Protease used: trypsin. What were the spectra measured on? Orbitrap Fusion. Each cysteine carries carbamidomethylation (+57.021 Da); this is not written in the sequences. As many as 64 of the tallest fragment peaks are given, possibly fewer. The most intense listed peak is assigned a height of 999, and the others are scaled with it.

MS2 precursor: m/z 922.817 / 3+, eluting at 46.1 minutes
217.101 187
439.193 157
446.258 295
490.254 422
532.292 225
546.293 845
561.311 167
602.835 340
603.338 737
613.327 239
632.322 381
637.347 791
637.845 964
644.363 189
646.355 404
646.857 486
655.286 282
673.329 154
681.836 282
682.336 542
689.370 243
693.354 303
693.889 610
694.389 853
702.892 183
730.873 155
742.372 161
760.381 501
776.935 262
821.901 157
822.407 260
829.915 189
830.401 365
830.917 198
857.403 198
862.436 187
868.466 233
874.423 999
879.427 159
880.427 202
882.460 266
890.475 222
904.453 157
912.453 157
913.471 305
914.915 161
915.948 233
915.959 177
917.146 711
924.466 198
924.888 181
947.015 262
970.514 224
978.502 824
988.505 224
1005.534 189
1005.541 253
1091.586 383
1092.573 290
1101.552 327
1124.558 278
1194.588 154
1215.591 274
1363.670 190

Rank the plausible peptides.
NAVAEHSLGVILSLFNNLNQADAEVK
P(correct): 0.99

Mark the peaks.
y8: 874.423
b13-NH3²⁺: 637.845
b14-NH3²⁺: 694.389
b11²⁺: 546.293
b10: 978.502
b13-H2O²⁺: 637.347
prec-NH3³⁺: 917.146
b14-H2O²⁺: 693.889
y7: 760.381
b13²⁺ iso1: 646.857
b13²⁺: 646.355
b11: 1091.586
y6: 632.322
b12²⁺: 602.835
y10: 1101.552
y4: 446.258
y12²⁺: 681.836
y11: 1215.591
b18²⁺: 947.015
b8: 822.407
b17²⁺: 890.475
y8-NH3: 857.403
y15-NH3²⁺: 829.915
b14²⁺: 702.892
y7-H2O: 742.372
b9: 879.427
y12-NH3²⁺: 673.329